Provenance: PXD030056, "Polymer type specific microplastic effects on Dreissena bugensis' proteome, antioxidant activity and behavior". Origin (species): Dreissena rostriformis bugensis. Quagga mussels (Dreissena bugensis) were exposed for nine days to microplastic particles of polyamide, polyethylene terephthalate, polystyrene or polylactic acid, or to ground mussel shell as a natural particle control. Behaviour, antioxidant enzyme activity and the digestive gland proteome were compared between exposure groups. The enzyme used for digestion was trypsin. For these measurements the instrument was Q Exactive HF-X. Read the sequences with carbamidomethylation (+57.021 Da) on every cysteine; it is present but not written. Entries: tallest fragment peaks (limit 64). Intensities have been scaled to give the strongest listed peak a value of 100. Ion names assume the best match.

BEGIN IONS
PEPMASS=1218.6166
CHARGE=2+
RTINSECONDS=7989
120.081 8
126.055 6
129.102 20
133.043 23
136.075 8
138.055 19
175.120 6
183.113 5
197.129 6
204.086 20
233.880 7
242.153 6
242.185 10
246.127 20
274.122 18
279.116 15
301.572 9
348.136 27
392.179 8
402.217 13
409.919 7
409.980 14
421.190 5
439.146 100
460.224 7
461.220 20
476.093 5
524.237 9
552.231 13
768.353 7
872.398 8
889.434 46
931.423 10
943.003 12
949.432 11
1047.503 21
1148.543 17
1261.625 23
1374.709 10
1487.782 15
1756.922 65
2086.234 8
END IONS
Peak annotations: y1+ 175.120; y8+ 889.434; y10+ 1047.503; y11+ 1148.543; y12+ 1261.625; y13+ 1374.709; y14+ 1487.782; y17+ 1756.922; y18++ 943.003; b2+ 279.116; b3+ 439.146; b4+ 552.231; b8+ 949.432; y8-NH3+ 872.398; b8-H2O+ 931.423; a4+ 524.237; internal LK 242.185; internal CL-CO 246.127; internal CL 274.122; internal CLK 402.217; F immonium 120.081; C(cam) immonium 133.043
Leading candidate: FMCLKPGDLILTGTPPGVGCFR, secure
Chemical formula: C109H174N28O29S3; Calculated mass: 2435.2164 Da; Share of listed intensity explained: 69%; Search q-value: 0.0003; Measured neutral mass: 2435.219 Da; Stretches of unproven order: F1-M2, P6-D8, G13-T14, P15-F21